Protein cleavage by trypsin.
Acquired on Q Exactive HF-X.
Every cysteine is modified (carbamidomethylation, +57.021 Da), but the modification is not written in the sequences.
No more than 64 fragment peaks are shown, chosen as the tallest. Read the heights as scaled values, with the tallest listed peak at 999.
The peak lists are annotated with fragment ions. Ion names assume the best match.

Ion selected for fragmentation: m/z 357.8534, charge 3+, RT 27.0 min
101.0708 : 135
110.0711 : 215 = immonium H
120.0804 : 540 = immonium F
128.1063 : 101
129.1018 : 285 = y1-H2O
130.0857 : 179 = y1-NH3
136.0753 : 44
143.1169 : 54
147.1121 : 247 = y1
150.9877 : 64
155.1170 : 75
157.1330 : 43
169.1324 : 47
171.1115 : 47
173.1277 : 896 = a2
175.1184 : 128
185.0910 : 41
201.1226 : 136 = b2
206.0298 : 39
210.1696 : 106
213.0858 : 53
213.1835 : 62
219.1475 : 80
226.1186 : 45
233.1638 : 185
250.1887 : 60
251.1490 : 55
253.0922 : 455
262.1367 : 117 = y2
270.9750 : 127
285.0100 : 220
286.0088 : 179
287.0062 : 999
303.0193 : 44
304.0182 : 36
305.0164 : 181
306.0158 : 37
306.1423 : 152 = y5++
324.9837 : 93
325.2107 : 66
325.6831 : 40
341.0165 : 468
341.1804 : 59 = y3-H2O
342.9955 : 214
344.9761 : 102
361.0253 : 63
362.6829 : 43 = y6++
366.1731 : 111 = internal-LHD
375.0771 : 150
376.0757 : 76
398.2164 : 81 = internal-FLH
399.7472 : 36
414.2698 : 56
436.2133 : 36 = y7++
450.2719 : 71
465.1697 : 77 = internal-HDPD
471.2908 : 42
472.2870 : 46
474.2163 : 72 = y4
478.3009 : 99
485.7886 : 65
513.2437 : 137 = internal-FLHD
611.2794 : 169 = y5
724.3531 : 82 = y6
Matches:
1. TVFLHDPDK | 0.99
PTMs: none
Precursor error: -1.2 ppm
Bond coverage: 6 of 8
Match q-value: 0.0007
Observed mass: 1070.538 Da